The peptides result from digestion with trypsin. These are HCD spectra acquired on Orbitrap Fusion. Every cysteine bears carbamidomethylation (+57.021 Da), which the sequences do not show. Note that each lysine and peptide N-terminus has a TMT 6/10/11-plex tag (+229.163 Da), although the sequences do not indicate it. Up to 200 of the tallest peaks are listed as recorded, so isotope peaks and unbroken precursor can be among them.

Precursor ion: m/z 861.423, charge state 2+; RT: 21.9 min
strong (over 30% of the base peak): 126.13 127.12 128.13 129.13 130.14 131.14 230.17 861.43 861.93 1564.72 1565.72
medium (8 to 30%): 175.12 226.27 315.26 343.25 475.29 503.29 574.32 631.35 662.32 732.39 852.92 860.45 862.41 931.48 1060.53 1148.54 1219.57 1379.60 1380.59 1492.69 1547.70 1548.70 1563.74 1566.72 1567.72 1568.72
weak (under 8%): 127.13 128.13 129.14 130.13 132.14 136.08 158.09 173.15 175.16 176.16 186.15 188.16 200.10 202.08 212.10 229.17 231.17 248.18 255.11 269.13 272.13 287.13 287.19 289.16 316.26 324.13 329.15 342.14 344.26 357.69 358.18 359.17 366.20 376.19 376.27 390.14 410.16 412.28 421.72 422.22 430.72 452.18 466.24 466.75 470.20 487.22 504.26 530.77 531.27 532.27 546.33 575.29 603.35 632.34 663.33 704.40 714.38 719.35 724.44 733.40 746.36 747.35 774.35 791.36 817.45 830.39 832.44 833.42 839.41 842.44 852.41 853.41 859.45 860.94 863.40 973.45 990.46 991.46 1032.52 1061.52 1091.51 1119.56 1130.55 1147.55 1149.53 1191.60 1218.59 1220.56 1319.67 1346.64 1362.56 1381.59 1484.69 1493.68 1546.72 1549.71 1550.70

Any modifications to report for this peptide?
No modification to report.

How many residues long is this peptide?
Length: 14 residues.

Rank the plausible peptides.
LCAGTQAESAQSNR
Assignment confidence: high, 99%
Runners-up: none found

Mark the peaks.
126.13,reporter
127.12,reporter
127.13,reporter
128.13,reporter
128.13,reporter
129.13,reporter
129.14,reporter
130.13,reporter
130.14,reporter
131.14,reporter
132.14,reporter 13C
158.09,y(1)-NH3
175.12,y(1)
200.10,int. QA
202.08,int. SN
230.17,intact tag
231.17,intact tag 13C
269.13,int. GTQ-H2O
272.13,y(2)-NH3
287.13,int. GTQ
289.16,y(2)
315.26,a(1)
316.26,a(1) 13C
343.25,b(1)
344.26,b(1) 13C
359.17,y(3)-NH3
376.19,y(3)
475.29,a(2)
487.22,y(4)-NH3
503.29,b(2)
504.26,y(4)
546.33,a(3)
574.32,b(3)
575.29,y(5)
603.35,a(4)
631.35,b(4)
662.32,y(6)
663.33,y(6) 13C
704.40,a(5)
714.38,b(5)-H2O
732.39,b(5)
733.40,b(5) 13C
774.35,y(7)-NH3
791.36,y(7)
842.44,b(6)-H2O
852.41,p-H2O(2+)
852.92,p-NH3(2+)
861.43,p(2+)
861.93,p(2+) 13C
931.48,b(7)
973.45,y(9)-NH3
990.46,y(9)
991.46,y(9) 13C
1060.53,b(8)
1061.52,b(8) 13C
1091.51,y(10)
1119.56,a(9)
1130.55,b(9)-NH3
1147.55,b(9)
1148.54,y(11)
1149.53,y(11) 13C
1218.59,b(10)
1219.57,y(12)
1220.56,y(12) 13C
1346.64,b(11)
1362.56,y(13)-NH3
1379.60,y(13)
1380.59,y(13) 13C
1381.59,y(13) 13C2

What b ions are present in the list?
b1, b2, b3, b4, b5, b7, b8, b9, b10 and b11.